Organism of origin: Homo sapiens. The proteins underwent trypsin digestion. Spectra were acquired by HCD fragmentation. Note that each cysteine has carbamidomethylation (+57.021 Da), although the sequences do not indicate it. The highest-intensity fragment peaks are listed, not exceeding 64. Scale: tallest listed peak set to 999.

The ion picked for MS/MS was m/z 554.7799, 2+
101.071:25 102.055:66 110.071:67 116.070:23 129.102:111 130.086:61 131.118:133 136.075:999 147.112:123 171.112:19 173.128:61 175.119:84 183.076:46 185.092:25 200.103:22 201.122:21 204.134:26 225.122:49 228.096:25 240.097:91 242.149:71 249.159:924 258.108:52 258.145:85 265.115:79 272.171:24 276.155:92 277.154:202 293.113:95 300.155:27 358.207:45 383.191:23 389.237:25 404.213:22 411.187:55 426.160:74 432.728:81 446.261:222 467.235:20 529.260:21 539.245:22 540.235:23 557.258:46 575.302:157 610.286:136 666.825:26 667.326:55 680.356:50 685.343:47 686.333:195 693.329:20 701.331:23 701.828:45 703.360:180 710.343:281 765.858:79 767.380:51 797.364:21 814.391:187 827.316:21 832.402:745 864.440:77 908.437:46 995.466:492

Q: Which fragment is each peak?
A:
101.071 → imm(Q)
102.055 → imm(E)
129.102 → y1-H2O
130.086 → y1-NH3
136.075 → imm(Y)
147.112 → y1
171.112 → int(GL)
240.097 → int(EQ-H2O)
249.159 → a2
258.108 → int(EQ)
258.145 → y2-H2O
276.155 → y2
277.154 → b2
293.113 → int(YE)
300.155 → int(EGL)
389.237 → y3
446.261 → y4
575.302 → y5
685.343 → y6-H2O
686.333 → y6-NH3
703.360 → y6
814.391 → y7-H2O
832.402 → y7
995.466 → y8

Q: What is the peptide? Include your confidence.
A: {"IYEQEGLEK": "99%"}

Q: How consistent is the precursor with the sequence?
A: Calculated m/z 554.7797 implies an error of +0.4 ppm.

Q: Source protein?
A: Cytosolic 5'-nucleotidase 1B (NT5C1B, Q96P26), residues 326 to 334.